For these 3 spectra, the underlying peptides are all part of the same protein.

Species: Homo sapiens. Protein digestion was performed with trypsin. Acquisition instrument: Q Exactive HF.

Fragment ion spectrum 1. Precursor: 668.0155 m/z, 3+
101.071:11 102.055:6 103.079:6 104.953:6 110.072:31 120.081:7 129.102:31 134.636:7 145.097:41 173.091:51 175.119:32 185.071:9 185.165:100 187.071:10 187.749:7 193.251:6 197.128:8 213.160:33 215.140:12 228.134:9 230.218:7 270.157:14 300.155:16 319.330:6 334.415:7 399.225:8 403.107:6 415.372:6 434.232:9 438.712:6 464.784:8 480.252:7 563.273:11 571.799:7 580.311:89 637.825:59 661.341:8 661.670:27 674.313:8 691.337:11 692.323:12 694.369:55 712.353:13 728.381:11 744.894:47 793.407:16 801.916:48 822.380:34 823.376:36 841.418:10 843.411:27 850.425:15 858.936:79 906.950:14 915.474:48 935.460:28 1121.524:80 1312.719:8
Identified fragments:
y1 +R: 175.119
y8(2+): 480.252
y10(2+) +LS: 580.311
y11(2+) +D: 637.825
y12(2+) +L: 694.369
y13(2+) +T: 744.894
y14(2+) +N: 801.916
y15(2+) +N: 858.936
y16(2+) +L: 915.474
b2 +TA: 173.091
b7: 728.381
b8 +D: 843.411
y10-NH3(2+): 571.799
y14-NH3(2+): 793.407
y15-NH3(2+): 850.425
y16-NH3(2+): 906.950
a2: 145.097
int. TL-H2O: 197.128
int. TL: 215.140
int. LN: 228.134
imm Q: 101.071
imm E: 102.055
What it could be: {"TALNNTLDLSNVREQASR": "99%"}

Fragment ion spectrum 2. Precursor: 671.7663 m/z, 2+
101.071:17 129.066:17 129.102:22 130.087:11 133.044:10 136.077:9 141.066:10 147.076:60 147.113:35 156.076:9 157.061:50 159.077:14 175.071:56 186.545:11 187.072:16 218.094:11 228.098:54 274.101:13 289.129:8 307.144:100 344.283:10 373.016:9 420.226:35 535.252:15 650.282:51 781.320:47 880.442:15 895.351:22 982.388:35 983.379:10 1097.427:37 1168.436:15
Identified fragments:
y1 +K: 147.113
y2 +C(+57.02): 307.144
y3 +I: 420.226
y4 +D: 535.252
y5 +D: 650.282
y6 +M: 781.320
y7 +N: 895.351
y8 +S: 982.388
y9 +D: 1097.427
b2 +SS: 175.071
y1-H2O: 129.102
y1-NH3: 130.087
b2-H2O: 157.061
b3-H2O: 228.098
a2: 147.076
int. SA-H2O: 141.066
int. SA: 159.077
int. AD: 187.072
int. SAD: 274.101
imm C(cam): 133.044
What it could be: {"SSADSNMDDIC(+57.02)K": "99%"}

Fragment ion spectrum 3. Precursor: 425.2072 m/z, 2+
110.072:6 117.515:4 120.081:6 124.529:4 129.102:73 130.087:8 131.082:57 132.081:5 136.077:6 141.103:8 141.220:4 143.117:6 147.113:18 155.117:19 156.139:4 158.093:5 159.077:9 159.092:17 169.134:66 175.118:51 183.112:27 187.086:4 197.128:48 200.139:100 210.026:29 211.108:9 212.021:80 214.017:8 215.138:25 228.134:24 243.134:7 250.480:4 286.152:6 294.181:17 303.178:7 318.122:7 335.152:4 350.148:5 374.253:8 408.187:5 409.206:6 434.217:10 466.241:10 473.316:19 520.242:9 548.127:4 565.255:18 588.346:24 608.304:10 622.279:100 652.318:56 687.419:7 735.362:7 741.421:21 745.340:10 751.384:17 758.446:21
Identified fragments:
y1 +R: 175.118
y2 +C(+57.02): 335.152
y3 +V: 434.217
y4 +M: 565.255
y5 +G: 622.279
y6 +L: 735.362
b2 +NL: 228.134
y1-NH3: 158.093
y2-NH3: 318.122
b2-NH3: 211.108
a2: 200.139
What it could be: {"NLGMVC(+57.02)R": "99%"}
Further peaks fit a co-eluting peptide: SANIEAVDVAKR/3 at m/z 424.90, with b2 159.077, y3 374.253, y4 473.316, y5 588.346, y7 758.446

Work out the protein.
WASH complex subunit 5 (WASHC5, Q12768).

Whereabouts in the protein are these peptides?
SSADSNMDDICK (177-188), TALNNTLDLSNVREQASR (312-329), NLGMVCR (1059-1065).

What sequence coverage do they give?
Coverage 3% (37/1159 residues).